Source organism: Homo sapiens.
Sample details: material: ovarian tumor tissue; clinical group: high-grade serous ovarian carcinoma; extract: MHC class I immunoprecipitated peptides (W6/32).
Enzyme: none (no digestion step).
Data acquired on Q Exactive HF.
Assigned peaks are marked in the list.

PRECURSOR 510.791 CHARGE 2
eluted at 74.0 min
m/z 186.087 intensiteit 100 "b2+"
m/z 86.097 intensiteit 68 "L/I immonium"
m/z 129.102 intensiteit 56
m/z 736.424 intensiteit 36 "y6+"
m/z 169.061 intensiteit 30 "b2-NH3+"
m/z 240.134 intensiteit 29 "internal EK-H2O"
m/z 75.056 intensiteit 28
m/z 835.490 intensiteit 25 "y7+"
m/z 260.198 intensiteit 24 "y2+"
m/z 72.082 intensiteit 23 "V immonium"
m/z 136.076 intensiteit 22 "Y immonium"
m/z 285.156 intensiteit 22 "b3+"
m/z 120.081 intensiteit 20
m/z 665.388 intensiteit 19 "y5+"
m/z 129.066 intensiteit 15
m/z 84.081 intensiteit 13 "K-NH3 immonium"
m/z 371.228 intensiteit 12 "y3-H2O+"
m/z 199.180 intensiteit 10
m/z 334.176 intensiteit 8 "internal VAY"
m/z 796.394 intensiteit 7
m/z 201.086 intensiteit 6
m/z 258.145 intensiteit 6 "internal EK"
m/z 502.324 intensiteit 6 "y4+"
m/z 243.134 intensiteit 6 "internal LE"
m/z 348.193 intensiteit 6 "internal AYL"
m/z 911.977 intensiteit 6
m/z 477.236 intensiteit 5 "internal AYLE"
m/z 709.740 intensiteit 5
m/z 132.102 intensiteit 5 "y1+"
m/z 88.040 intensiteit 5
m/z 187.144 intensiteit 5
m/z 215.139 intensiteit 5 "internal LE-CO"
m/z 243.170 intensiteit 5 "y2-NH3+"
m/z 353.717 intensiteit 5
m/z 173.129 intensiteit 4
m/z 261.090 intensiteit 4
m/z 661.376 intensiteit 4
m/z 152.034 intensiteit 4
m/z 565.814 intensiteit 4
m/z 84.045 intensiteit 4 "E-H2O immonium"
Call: GQVAYLEKL
Posterior probability: 0.99
Matched intensity: 72% | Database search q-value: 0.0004 | Measured neutral mass: 1019.567 Da | Order not fixed by the main ion series: G1-Q2, L6-E7